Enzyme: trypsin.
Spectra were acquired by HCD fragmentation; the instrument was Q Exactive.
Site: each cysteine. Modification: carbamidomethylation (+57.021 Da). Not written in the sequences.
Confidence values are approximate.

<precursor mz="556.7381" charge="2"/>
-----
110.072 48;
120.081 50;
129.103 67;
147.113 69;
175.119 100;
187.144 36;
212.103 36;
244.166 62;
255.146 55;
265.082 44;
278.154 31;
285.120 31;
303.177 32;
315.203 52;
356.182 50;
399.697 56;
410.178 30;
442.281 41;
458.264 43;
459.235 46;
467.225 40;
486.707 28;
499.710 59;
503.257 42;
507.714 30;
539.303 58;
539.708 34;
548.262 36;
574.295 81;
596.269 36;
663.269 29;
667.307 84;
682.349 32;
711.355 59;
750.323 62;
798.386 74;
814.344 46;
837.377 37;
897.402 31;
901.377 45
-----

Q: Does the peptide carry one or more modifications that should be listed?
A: Yes. Modification list: oxidation on M4.

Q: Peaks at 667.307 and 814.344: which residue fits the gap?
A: Peak-to-peak difference 147.037; matches methionine (M) with oxidation, residue mass 147.035.

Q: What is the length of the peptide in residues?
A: Its length is 9 residues.

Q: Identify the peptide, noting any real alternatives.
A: NPSM[Oxidation]AEYER
Confidence: 99%

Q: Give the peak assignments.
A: 175.119: y1 +R, 467.225: y3 +YE, 596.269: y4 +E, 667.307: y5 +A, 814.344: y6 +M[Oxidation], 901.377: y7 +S, 212.103: b2 +NP, 837.377: y7-CH4SO
Probable second peptide in the scan: DSLSHAAEQR (2+, m/z 557.27): 303.177: y2, 503.257: y4, 574.295: y5, 711.355: y6, 798.386: y7